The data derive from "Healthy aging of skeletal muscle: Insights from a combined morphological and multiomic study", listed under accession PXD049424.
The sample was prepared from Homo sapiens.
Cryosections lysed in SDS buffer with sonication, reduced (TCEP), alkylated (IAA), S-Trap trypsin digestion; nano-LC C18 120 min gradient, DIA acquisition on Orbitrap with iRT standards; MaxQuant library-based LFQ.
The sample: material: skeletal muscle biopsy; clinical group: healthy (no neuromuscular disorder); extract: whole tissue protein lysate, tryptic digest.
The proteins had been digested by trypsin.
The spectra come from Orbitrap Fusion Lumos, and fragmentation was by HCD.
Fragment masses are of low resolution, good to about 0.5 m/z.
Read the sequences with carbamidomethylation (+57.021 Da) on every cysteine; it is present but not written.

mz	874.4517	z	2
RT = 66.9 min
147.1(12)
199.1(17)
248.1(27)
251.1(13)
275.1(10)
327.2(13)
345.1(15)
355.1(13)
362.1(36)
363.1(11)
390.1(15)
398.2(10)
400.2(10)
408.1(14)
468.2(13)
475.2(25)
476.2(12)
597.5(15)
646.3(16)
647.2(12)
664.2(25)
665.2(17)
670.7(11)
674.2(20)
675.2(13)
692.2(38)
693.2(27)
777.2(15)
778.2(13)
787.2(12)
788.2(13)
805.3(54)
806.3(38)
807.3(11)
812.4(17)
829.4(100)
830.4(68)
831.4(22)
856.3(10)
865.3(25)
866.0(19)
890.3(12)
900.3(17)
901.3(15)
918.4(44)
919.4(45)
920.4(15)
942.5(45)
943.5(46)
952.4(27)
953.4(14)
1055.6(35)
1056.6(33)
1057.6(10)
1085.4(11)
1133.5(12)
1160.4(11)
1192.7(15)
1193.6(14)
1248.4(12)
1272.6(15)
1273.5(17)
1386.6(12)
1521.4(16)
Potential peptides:
1) EYDFHLLPSGIIN(+0.98)TK (confidence 0.40)
Precursor neutral mass: 1746.889 Da
Fragment assignments:
mz,ion
830.4,y8
805.3,b6
943.5,y9
918.4,b7
692.2,b5
1056.6,y10
248.1,y2
865.3,precursor-H2O++
664.2,a5
831.4,y8 isotope
674.2,b5-H2O
812.4,y8-H2O
900.3,b7-H2O
646.3,y6
777.2,a6
345.1,y3-H2O
390.1,b3-H2O
597.5,y11++
1272.6,b11
1193.6,y11
408.1,b3
787.2,b6-H2O
147.1,y1
476.2,y4
363.1,y3
275.1,b2-H2O
1057.6,y10 isotope